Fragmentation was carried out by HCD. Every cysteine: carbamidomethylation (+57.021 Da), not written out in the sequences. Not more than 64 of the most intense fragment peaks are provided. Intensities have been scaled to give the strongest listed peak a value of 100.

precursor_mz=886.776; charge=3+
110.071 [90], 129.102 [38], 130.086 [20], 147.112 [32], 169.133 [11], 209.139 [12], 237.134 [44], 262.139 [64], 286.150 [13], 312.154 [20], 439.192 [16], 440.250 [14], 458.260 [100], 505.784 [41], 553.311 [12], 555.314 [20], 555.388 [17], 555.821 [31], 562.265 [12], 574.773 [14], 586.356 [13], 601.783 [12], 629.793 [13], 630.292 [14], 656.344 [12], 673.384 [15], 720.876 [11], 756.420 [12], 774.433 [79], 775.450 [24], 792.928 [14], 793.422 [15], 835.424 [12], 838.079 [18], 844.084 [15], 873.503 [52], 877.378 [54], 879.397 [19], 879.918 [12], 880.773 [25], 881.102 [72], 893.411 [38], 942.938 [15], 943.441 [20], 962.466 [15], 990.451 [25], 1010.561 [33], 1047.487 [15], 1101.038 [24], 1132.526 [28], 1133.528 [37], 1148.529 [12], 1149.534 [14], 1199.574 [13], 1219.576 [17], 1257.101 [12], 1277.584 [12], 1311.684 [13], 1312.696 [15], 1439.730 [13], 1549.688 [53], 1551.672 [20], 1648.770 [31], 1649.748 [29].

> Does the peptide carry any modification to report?
No, there is none to report.

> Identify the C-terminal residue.
Lysine, symbol K.

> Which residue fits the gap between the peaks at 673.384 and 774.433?
Between the peaks lies a gap of 101.049, matching threonine (T), for which the residue mass is 101.048.

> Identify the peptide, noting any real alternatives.
ERFENSNIGTAGASDVHVTSKPVDK
Reliability: 99%

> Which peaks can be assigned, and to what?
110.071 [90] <imm H>, 129.102 [38] <y1-H2O>, 130.086 [20] <y1-NH3>, 147.112 [32] <y1>, 169.133 [11] <n/a>, 209.139 [12] <internal-VH-CO>, 237.134 [44] <internal-VH>, 262.139 [64] <y2>, 286.150 [13] <b2>, 312.154 [20] <internal-PVD>, 439.192 [16] <b7²⁺>, 440.250 [14] <y4-H2O>, 458.260 [100] <y4>, 505.784 [41] <y9²⁺>, 553.311 [12] <n/a>, 555.314 [20] <y10²⁺>, 555.388 [17] <n/a>, 555.821 [31] <n/a>, 562.265 [12] <b4>, 574.773 [14] <b10²⁺>, 586.356 [13] <y5>, 601.783 [12] <b11-NH3²⁺>, 629.793 [13] <b12-H2O²⁺>, 630.292 [14] <b12-NH3²⁺>, 656.344 [12] <y12²⁺>, 673.384 [15] <y6>, 720.876 [11] <n/a>, 756.420 [12] <y7-H2O>, 774.433 [79] <y7>, 775.450 [24] <n/a>, 792.928 [14] <n/a>, 793.422 [15] <n/a>, 835.424 [12] <n/a>, 838.079 [18] <n/a>, 844.084 [15] <n/a>, 873.503 [52] <y8>, 877.378 [54] <b7>, 879.397 [19] <n/a>, 879.918 [12] <n/a>, 880.773 [25] <prec-H2O³⁺>, 881.102 [72] <prec-NH3³⁺>, 893.411 [38] <b17²⁺>, 942.938 [15] <b18²⁺>, 943.441 [20] <b18²⁺ 13C>, 962.466 [15] <a8>, 990.451 [25] <b8>, 1010.561 [33] <y9>, 1047.487 [15] <b9>, 1101.038 [24] <b21²⁺>, 1132.526 [28] <n/a>, 1133.528 [37] <n/a>, 1148.529 [12] <b10>, 1149.534 [14] <b10 13C>, 1199.574 [13] <n/a>, 1219.576 [17] <b11>, 1257.101 [12] <n/a>, 1277.584 [12] <n/a>, 1311.684 [13] <y12>, 1312.696 [15] <y12 13C>, 1439.730 [13] <y14>, 1549.688 [53] <b15>, 1551.672 [20] <n/a>, 1648.770 [31] <b16>, 1649.748 [29] <n/a>.

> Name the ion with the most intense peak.
mz=458.260; ion=y4; description=the last 4 residues (PVDK), charge 1+

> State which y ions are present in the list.
y1, y2, y4, y5, y6, y7, y8, y9, y10, y12 and y14.

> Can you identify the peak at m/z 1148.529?
The ion b10 accounts for m/z 1148.529: the first 10 residues (ERFENSNIGT), charge 1+.

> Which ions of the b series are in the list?
b2, b4, b7, b8, b9, b10, b11, b15, b16, b17, b18 and b21.